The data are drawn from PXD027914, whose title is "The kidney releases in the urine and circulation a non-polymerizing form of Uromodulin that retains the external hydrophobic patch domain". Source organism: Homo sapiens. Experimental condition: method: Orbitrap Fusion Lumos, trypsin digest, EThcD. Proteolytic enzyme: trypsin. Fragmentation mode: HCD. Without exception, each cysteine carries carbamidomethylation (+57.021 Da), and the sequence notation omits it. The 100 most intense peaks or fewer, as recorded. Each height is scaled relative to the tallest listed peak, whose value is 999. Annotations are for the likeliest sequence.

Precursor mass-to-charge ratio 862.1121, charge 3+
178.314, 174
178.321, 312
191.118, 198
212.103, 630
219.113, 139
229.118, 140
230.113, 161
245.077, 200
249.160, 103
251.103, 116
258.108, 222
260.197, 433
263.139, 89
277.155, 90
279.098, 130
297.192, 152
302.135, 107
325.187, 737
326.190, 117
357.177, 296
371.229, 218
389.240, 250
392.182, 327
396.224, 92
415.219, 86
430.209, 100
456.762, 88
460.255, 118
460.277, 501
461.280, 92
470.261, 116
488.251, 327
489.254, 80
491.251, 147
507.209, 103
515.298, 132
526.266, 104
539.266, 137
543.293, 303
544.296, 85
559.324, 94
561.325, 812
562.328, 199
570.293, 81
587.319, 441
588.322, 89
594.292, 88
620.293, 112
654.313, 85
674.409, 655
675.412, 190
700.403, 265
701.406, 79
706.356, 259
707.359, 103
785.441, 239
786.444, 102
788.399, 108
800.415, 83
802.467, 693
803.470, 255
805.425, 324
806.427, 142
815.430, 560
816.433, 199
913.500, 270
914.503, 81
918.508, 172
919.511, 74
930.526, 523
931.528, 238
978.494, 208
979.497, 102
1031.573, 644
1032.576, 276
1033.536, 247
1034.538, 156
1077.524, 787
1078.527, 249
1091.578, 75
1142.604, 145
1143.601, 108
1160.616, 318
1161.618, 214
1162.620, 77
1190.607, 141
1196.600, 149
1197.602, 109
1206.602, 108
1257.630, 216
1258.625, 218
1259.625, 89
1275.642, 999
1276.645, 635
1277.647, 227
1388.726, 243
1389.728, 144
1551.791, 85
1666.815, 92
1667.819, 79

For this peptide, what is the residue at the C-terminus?
K = lysine.

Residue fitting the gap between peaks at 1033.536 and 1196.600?
Difference 163.064, in line with tyrosine (Y) (residue mass 163.063).

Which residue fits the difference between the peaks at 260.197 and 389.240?
Gap: 129.043 | Match: glutamate (E) | Residue mass: 129.043

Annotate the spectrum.
a2 191.12; internal PN 212.10; b2 219.11; internal LD 229.12; internal TQ 230.11; internal N[Deamidated]E 245.08; internal IY-CO 249.16; internal DY-CO 251.10; y2 260.20; internal YV 263.14; internal IY 277.16; internal DY 279.10; internal TAE 302.14; internal PNI 325.19; internal PNI isotope 326.19; y3-H2O 371.23; y3 389.24; internal LDY 392.18; internal APNI 396.22; internal LTAE 415.22; b4 430.21; y8-H2O 2+ 456.76; y4 460.28; y4 isotope 461.28; internal PNIY 488.25; internal PNIY isotope 489.25; internal YVLD 491.25; internal DYLN[Deamidated] 507.21; a5 515.30; b5-NH3 526.27; b5 543.29; b5 isotope 544.30; y5 561.33; y5 isotope 562.33; internal PNIYV 587.32; internal PNIYV isotope 588.32; y6 674.41; y6 isotope 675.41; internal PNIYVL 700.40; internal PNIYVL isotope 701.41; b6 706.36; b6 isotope 707.36; y7-NH3 785.44; y7-NH3 isotope 786.44; b7-NH3 788.40; y7 802.47; y7 isotope 803.47; b7 805.43; b7 isotope 806.43; y8-NH3 913.50; y8-NH3 isotope 914.50; b8 918.51; b8 isotope 919.51; y8 930.53; y8 isotope 931.53; y9 1031.57; y9 isotope 1032.58; b9 1033.54; b9 isotope 1034.54; y10-H2O 1142.60; y10-H2O isotope 1143.60; y10 1160.62; y10 isotope 1161.62; y10 2nd isotope 1162.62; b10 1196.60; b10 isotope 1197.60; y11-H2O 1257.63; y11-NH3 1258.63; y11-NH3 isotope 1259.63; y11 1275.64; y11 isotope 1276.65; y11 2nd isotope 1277.65; y12 1388.73; y12 isotope 1389.73; y13 1551.79; y14 1666.82; y14 isotope 1667.82

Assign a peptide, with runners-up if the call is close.
FAPNIYVLDYLN[Deamidated]ETQQLTAELK
ID confidence: confident, 99%